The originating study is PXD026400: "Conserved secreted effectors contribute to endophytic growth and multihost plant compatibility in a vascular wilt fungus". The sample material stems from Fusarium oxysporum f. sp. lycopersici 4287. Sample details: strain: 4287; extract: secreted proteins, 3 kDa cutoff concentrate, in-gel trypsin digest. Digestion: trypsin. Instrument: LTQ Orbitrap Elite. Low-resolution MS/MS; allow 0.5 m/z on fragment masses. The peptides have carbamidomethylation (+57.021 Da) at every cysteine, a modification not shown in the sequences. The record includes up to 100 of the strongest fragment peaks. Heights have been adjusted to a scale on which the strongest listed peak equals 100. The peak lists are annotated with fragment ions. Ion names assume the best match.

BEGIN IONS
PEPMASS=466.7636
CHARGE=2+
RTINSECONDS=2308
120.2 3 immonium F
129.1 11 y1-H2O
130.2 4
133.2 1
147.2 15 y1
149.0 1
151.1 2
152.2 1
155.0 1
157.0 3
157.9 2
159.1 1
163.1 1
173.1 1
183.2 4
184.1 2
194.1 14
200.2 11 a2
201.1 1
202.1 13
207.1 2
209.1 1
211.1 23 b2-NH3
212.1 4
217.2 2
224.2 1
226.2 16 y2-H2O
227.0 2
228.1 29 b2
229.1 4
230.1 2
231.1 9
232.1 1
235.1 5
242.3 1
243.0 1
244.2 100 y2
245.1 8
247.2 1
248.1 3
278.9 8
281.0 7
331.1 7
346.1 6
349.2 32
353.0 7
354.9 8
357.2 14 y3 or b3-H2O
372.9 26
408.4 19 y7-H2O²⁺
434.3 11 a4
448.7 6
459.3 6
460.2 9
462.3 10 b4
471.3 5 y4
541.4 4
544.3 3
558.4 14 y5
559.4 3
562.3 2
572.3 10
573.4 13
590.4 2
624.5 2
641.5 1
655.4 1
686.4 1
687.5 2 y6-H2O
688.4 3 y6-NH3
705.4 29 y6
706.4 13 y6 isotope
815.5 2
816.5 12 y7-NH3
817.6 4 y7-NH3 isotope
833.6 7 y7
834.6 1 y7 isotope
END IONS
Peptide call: VQFSNLPK
Estimated probability: 0.99
Other possibilities: nothing close
PTMs: none; Chemical formula: C43H69N11O12; Backbone bonds with an ion: 6 of 7; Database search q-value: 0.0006; Taxon: Fusarium oxysporum; Observed mass: 931.513 Da